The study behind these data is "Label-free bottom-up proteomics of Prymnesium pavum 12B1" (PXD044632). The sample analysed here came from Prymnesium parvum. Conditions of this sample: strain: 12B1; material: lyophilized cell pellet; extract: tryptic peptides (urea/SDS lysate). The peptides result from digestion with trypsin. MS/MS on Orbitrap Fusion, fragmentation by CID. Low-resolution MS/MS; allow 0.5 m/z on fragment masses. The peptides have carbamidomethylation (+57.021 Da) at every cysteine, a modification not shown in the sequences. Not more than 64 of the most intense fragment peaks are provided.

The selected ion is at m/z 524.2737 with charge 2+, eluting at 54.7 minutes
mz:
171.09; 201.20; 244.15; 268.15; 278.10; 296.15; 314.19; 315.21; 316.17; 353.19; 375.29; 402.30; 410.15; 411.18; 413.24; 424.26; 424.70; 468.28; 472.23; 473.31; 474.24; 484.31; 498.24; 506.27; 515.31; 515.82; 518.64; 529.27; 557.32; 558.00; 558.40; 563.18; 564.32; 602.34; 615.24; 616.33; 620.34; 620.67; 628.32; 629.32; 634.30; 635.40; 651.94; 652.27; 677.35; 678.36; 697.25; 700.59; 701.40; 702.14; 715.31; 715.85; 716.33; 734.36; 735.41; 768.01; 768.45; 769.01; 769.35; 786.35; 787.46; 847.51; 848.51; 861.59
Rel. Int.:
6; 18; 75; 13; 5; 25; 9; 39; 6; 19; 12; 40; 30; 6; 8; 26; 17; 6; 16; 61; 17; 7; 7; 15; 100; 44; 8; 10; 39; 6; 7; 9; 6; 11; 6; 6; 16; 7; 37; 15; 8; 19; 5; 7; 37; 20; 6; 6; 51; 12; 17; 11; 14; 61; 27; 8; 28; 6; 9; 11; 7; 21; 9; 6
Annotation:
* 201.20 = b2
* 244.15 = y2
* 296.15 = b3-H2O
* 314.19 = b3
* 315.21 = y3
* 353.19 = b4-H2O
* 402.30 = y4
* 424.26 = y9^2
* 473.31 = y5
* 474.24 = y5+i
* 515.31 = precursor-H2O^2
* 557.32 = b6-H2O
* 602.34 = y6-H2O
* 620.34 = y6
* 628.32 = b7-H2O
* 629.32 = b7-H2O+i
* 677.35 = y7
* 678.36 = y7+i
* 715.31 = b8-H2O
* 734.36 = y8
* 735.41 = y8+i
* 786.35 = b9-H2O
* 787.46 = b9-H2O+i
* 847.51 = y9
* 848.51 = y9+i
Shortlist:
1) EALGGFASAPK (confidence 0.99)
Modifications: none | Calculated monoisotopic mass: 1046.5397 Da | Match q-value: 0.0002 | Protein's organism: Prymnesium parvum | Order not fixed by the main ion series: E1-A2, P10-K11